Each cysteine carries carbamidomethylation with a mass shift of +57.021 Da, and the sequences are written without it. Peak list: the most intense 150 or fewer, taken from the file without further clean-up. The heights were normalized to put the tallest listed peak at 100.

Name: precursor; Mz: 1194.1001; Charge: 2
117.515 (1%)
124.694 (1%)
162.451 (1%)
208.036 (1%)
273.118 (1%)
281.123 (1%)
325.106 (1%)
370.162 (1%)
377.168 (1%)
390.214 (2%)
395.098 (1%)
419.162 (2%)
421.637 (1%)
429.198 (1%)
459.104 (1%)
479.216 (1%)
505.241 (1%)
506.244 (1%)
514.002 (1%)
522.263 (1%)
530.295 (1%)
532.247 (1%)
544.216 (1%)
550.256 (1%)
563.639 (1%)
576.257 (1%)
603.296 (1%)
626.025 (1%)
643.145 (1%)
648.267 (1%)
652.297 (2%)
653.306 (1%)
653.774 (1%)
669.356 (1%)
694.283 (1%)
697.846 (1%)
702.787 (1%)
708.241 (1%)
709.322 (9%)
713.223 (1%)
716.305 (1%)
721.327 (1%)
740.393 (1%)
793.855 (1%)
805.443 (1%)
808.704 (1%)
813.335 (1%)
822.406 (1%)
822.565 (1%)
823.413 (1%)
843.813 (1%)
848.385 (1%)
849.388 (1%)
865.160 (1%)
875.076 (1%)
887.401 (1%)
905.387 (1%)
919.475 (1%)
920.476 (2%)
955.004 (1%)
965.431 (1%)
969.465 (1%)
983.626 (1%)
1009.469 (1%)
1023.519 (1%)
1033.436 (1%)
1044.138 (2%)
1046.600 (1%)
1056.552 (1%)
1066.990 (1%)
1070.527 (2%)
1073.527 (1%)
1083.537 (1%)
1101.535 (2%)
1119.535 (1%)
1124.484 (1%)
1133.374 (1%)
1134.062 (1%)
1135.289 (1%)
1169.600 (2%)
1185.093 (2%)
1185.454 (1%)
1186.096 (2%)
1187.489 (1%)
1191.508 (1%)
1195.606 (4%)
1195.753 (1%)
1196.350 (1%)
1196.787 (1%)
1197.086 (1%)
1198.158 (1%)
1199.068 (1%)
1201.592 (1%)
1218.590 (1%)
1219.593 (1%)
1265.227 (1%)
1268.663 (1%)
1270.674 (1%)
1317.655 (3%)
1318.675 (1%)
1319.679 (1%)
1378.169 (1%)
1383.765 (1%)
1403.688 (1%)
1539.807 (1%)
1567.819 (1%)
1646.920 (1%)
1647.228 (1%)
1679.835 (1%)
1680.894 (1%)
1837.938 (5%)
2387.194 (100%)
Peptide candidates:
#1 YSIDAPSNGTLVVTFIGFDSQR	probable, 90%
Theoretical neutral mass: 2386.1805 Da; Bond coverage: 13 of 21; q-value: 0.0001; Residues the ladder does not order: Y1-D4, P6-N8, T10-L11, S20-R22
Marked peaks: 273.118 is internal-NGT, 390.214 is y(3), 479.216 is b(4), 505.241 is y(4), 506.244 is y(4) isotope, 532.247 is b(5)-H2O, 550.256 is b(5), 652.297 is y(5), 653.306 is y(5) isotope, 709.322 is y(6), 822.406 is y(7), 848.385 is b(8), 849.388 is b(8) isotope, 887.401 is b(9)-H2O, 905.387 is b(9), 919.475 is y(17)^2, 955.004 is y(18)^2, 969.465 is y(8), 1070.527 is y(9), 1101.535 is b(11)-H2O, 1119.535 is b(11), 1169.600 is y(10), 1185.093 is parent-H2O^2, 1201.592 is b(12)-NH3, 1218.590 is b(12), 1219.593 is b(12) isotope, 1268.663 is y(11), 1317.655 is b(13), 1539.807 is y(14), 1837.938 is y(17), 2387.194 is parent

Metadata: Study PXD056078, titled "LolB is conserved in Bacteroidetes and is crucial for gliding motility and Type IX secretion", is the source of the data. Origin (species): Flavobacterium johnsoniae. Membranes pelleted by ultracentrifugation, inner membrane solubilized with N-lauroylsarcosine; FASP trypsin digestion; nanoElute2 60 min gradient, C18 25 cm column; timsTOF Pro PASEF; PEAKS label-free quantification. The peptides come from proteins digested with trypsin. Instrument = timsTOF Pro.